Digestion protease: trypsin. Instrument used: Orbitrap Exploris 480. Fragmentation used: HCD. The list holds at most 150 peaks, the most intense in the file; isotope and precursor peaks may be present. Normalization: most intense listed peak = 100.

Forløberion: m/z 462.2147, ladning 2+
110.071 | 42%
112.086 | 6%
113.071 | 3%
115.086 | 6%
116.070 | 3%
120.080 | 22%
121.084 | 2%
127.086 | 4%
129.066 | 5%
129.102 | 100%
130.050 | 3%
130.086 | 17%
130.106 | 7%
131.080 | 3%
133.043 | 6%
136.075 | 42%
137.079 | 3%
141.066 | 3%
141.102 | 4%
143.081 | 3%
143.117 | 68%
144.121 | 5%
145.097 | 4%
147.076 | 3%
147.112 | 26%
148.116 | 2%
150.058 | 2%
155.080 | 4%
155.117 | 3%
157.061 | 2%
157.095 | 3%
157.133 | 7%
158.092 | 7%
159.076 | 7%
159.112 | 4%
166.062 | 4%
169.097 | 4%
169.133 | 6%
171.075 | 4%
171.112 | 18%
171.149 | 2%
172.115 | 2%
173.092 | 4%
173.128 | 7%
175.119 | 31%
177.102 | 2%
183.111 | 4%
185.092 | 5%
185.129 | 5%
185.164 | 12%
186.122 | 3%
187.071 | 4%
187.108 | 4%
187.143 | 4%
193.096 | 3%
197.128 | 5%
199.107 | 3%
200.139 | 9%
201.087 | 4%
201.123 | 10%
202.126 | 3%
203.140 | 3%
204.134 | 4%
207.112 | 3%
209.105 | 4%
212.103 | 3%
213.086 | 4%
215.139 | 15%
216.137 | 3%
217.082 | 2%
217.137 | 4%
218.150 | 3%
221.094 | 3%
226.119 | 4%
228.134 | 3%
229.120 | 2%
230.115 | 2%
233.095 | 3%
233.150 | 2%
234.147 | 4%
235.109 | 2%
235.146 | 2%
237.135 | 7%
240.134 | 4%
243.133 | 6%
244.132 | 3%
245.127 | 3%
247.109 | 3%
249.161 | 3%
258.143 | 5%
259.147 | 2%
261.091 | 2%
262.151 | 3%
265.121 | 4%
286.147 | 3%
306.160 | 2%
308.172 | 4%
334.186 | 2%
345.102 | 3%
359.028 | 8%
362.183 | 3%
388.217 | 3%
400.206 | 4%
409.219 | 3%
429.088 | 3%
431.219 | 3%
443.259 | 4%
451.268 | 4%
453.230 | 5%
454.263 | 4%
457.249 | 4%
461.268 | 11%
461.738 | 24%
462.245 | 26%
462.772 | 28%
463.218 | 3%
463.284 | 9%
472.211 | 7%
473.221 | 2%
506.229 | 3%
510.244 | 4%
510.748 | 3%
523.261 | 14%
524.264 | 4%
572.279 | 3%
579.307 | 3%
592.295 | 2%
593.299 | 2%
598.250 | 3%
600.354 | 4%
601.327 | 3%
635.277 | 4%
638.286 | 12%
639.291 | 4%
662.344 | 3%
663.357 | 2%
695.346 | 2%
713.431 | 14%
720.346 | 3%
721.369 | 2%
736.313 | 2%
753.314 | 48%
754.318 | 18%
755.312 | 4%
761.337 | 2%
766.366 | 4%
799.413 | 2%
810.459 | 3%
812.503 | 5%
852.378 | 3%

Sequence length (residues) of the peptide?
8 residues.

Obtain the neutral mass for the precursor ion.
In daltons, 922.415, from (m/z − 1.00728) × 2.

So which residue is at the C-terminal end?
Arginine, symbol R.

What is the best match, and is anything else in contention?
#1 AVDDNFSR | 99%

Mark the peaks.
112.086 = immonium R-17; 120.080 = immonium F; 121.084 = immonium F isotope; 143.117 = a2; 144.121 = a2 isotope; 158.092 = y1-17; 171.112 = b2; 172.115 = b2 isotope; 175.119 = y1; 245.127 = y2-17; 258.143 = a3; 259.147 = a3 isotope; 262.151 = y2; 345.102 = internal DDN; 409.219 = y3; 523.261 = y4; 524.264 = y4 isotope; 638.286 = y5; 639.291 = y5 isotope; 753.314 = y6; 754.318 = y6 isotope; 852.378 = y7

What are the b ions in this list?
b2.

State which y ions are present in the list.
y1, y2, y3, y4, y5, y6 and y7.

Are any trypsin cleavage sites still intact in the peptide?
No missed sites.

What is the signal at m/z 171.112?
The ion at m/z 171.112 is b2, corresponding to the first 2 residues (AV), charge 1+.